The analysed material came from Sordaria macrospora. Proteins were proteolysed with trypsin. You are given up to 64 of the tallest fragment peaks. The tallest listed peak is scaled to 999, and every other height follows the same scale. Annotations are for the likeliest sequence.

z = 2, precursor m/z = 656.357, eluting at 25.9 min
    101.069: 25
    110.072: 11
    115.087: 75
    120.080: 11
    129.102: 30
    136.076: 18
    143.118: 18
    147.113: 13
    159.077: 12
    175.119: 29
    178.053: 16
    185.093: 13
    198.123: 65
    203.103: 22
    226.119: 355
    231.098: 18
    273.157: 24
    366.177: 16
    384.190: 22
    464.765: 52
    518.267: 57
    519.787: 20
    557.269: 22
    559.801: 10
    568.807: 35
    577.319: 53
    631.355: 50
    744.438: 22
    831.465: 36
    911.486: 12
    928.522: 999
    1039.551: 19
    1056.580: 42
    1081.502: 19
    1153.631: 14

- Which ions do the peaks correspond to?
  - 175.119: y1 +R
- 518.267: y4 +SQQ
- 631.355: y5 +I
- 744.438: y6 +L
- 831.465: y7 +S
- 928.522: y8 +P
- 464.765: y8^2+
- 1056.580: y9 +Q
- 1153.631: y10 +P
- 577.319: y10^2+
- 159.077: b2 +AS
- 384.190: b4 +PQ
- 911.486: y8-NH3
- 1039.551: y9-NH3
- 519.787: y9-H2O^2+
- 568.807: y10-NH3^2+
- 366.177: b4-H2O
- 185.093: internal SP
- 198.123: internal PQ-CO
- 226.119: internal PQ

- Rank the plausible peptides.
  ASPQPSLISQQR
Probability: 0.99

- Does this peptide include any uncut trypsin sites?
  No missed cleavages.